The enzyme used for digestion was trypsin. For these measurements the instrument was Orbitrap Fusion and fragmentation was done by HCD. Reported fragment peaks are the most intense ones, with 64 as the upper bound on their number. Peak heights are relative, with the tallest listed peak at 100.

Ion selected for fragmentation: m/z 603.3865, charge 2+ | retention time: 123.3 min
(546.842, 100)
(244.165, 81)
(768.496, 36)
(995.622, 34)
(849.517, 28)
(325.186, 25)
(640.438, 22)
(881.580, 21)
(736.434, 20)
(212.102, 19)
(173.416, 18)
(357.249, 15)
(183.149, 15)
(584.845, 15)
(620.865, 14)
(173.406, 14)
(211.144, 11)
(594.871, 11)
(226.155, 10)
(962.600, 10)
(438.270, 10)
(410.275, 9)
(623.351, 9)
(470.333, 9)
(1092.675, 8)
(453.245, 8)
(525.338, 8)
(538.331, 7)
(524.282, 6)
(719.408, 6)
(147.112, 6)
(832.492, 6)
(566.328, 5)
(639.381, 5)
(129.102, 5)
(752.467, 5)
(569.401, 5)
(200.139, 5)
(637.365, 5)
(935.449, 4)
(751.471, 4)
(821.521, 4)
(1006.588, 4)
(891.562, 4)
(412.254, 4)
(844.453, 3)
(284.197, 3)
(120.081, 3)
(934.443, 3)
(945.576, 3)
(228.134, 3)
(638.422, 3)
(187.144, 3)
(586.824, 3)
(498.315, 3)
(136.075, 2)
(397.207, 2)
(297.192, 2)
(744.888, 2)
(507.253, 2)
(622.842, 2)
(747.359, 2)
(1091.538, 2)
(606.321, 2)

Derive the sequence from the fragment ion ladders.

The neutral mass calculated from the precursor m/z 603.3865 and charge 2+ is 1204.758 Da.

The y series goes from the C-terminus, and its starting value is water plus a proton (19.018):
y1 147.112: +128.094 = K
y2 244.165: +97.053 = P
y3 357.249: +113.084 = L/I
y4 470.333: +113.084 = L/I
y5 569.401: +99.068 = V
y6 640.438: +71.037 = A
y7 768.496: +128.058 = Q
y8 881.580: +113.084 = L/I
y9 995.622: +114.042 = N
y10 1092.675: +97.053 = P
Final y -> MH+: 113.09 = L/I

b ions: N-terminus first, starting mass one proton (1.007):
b2 211.144: +210.137 = a gap that may be L/I + P (this step gives no order)
b3 325.186: +114.042 = N
b4 438.270: +113.084 = L/I
b5 566.328: +128.058 = Q
b6 637.365: +71.037 = A
b7 736.434: +99.069 = V
b8 849.517: +113.083 = L/I
b9 962.600: +113.083 = L/I
Delta (MH+ - H2O - last b): 225.16 = a gap that may be K + P (this step gives no order)

We match the spectrum to LPNIQAVLLPK, calculated mass 1204.754 Da. These steps cannot tell L from I.

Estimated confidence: very high
Annotation: 129.102 (y1-H2O); 147.112 (y1); 183.149 (a2); 200.139 (int. NI-CO); 211.144 (b2); 212.102 (int. PN); 226.155 (y2-H2O); 228.134 (int. NI); 244.165 (y2); 284.197 (int. AVL); 297.192 (a3); 325.186 (b3); 357.249 (y3); 410.275 (a4); 412.254 (int. IQAV); 438.270 (b4); 453.245 (int. PNIQ); 470.333 (y4); 498.315 (y9^2+); 524.282 (int. PNIQA); 538.331 (y10-NH3^2+); 546.842 (y10^2+); 566.328 (b5); 569.401 (y5); 594.871 (precursor-NH3^2+); 623.351 (int. PNIQAV); 637.365 (b6); 640.438 (y6); 719.408 (b7-NH3); 736.434 (b7); 751.471 (y7-NH3); 768.496 (y7); 821.521 (a8); 832.492 (b8-NH3); 849.517 (b8); 881.580 (y8); 945.576 (b9-NH3); 962.600 (b9); 995.622 (y9); 1092.675 (y10)